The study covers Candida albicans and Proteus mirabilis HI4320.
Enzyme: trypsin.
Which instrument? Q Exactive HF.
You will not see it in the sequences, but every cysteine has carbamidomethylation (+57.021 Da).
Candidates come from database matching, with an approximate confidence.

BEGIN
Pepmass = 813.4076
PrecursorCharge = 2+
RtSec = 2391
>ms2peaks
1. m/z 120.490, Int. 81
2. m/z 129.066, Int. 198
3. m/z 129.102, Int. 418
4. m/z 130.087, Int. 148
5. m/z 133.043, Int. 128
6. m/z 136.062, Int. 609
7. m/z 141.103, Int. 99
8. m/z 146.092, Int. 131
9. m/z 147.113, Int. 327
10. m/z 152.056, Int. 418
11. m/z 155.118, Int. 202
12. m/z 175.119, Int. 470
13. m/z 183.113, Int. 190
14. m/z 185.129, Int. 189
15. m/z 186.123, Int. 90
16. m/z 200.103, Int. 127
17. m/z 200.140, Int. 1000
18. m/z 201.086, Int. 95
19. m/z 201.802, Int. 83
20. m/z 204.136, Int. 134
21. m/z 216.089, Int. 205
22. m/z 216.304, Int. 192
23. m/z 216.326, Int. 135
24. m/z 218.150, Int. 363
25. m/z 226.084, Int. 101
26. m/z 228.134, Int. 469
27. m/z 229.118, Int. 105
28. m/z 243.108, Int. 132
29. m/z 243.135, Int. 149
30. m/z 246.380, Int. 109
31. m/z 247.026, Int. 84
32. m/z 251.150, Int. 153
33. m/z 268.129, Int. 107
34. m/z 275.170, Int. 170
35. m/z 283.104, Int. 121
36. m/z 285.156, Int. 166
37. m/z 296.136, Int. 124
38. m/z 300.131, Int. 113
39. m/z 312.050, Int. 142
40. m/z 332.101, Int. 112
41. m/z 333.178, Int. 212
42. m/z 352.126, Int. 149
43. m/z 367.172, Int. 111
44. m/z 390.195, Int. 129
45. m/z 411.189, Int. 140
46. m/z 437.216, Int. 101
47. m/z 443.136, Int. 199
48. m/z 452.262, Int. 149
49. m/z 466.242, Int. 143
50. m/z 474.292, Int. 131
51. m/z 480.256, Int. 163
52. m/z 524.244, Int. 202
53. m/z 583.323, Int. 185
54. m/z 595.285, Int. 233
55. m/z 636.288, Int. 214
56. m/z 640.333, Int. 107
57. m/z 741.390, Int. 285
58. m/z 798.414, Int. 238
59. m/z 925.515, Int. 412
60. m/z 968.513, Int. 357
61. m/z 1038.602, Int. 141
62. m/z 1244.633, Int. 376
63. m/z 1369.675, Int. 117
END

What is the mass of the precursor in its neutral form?
1624.801 Da = 2 × (m/z − 1.00728).

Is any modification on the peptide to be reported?
No, none to report.

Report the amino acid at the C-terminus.
Lysine (K)

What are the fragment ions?
- y1+, 147.113
- y2+, 218.150
- y3+, 333.178
- y5+, 583.323
- y7+, 741.390
- y9+, 925.515
- y10+, 1038.602
- y13+, 1369.675
- b2+, 129.066
- y1-H2O+, 129.102
- y1-NH3+, 130.087
- y2-H2O+, 200.140
- imm(C(cam)), 133.043

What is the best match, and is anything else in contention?
GAQNGCIIAGTHLDAK (99%)